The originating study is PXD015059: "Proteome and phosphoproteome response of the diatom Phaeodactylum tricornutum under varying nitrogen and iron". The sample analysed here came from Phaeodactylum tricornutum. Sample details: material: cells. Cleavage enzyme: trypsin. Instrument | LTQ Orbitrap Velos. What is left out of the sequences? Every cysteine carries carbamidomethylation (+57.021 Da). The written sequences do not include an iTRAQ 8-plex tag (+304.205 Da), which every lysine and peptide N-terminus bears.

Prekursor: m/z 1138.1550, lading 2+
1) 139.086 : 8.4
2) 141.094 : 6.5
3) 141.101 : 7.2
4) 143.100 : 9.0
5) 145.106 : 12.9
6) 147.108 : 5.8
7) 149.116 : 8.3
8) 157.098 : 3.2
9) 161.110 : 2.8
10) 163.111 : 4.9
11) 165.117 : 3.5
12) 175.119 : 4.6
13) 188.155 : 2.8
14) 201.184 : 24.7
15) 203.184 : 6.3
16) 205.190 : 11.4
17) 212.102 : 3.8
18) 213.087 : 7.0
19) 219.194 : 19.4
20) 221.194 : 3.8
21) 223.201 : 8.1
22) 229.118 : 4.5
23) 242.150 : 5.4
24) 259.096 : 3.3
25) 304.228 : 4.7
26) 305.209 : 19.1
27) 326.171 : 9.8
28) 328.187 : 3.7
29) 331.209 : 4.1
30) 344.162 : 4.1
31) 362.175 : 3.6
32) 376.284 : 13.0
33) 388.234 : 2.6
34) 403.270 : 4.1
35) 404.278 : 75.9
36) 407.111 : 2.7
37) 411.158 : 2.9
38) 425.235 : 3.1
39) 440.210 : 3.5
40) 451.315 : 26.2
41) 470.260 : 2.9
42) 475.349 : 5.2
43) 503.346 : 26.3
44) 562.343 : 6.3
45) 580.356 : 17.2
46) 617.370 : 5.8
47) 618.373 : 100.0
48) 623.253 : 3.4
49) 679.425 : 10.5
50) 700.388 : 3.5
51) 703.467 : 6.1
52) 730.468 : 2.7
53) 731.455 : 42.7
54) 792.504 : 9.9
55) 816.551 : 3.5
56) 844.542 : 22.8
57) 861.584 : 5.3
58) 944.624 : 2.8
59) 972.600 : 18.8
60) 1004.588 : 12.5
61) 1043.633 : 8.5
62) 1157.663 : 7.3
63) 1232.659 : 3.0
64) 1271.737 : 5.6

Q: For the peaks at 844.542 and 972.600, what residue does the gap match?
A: Subtraction gives 128.058, which matches the residue mass of glutamine (Q) (128.059).

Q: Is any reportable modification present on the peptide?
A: No, there is none to report.

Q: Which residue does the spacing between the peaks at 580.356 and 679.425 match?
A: They sit 99.069 apart, and that matches valine (V) (residue mass 99.068).

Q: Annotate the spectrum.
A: 451.32 -> y1 | 580.36 -> y2 | 679.43 -> y3 | 792.50 -> y4 | 1004.59 -> y6 | 1232.66 -> y8 | 404.28 -> b1 | 503.35 -> b2 | 618.37 -> b3 | 731.46 -> b4 | 844.54 -> b5 | 972.60 -> b6 | 1043.63 -> b7 | 562.34 -> y2-H2O | 376.28 -> a1 | 475.35 -> a2 | 212.10 -> int NP | 213.09 -> int PD | 229.12 -> int DL | 242.15 -> int LQ | 326.17 -> int PDL | 328.19 -> int VDL | 425.24 -> int PDLV | 440.21 -> int NPDL | 470.26 -> int DLLQ | 305.21 -> intact tag

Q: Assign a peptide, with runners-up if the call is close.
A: VVDLLQANNPDLVEK
Certainty: very high, 99%
Not ruled out: -

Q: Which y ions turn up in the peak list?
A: y1, y2, y3, y4, y6 and y8.

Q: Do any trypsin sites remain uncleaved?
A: Missed cleavages: none.

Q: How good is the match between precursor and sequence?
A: The error is -4.0 ppm, given a calculated m/z of 1138.1595.